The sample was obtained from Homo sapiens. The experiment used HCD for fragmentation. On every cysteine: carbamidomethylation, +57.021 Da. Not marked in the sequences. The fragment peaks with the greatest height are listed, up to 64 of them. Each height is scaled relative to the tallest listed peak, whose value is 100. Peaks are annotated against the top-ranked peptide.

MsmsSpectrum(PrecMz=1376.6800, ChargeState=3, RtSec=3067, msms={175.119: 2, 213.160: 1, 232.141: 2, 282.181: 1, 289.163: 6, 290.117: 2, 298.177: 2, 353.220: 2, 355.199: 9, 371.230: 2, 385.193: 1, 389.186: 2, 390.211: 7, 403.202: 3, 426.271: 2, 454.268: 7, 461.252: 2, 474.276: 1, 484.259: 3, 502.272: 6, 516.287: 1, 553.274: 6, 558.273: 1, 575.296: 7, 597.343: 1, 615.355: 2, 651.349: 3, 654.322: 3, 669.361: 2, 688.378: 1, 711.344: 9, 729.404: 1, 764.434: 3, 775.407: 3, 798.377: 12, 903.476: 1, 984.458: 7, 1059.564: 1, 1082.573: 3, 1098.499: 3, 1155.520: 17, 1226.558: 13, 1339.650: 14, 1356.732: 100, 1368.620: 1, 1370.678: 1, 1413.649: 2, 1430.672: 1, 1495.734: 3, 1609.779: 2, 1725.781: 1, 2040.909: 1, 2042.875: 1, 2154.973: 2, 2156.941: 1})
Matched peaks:
175.119 y1 +R
232.141 y2 +G
289.163 y3 +G
390.211 y4 +T
553.274 y5 +Y
654.322 y6 +T
711.344 y7 +G
798.377 y8 +S
984.458 y9 +W
1098.499 y10 +N
1155.520 y11 +G
1226.558 y12 +A
1339.650 y13 +L
1495.734 y15 +GV
1609.779 y16 +N
2040.909 y20
1370.678 precursor-H2O 3+
371.230 internal-VLSA
Proposed sequence: VASRNDPKYVGRVLSAM(ox)INSNDDNGVLAGNWSGTYTGGR - 90%
Mods: oxidation on M17
Elemental formula: C174H275N55O60S
Monoisotopic mass: 4126.9879 Da
Mass error: +7.3 ppm
Intensity explained: 37%
Neutral mass: 4127.018 Da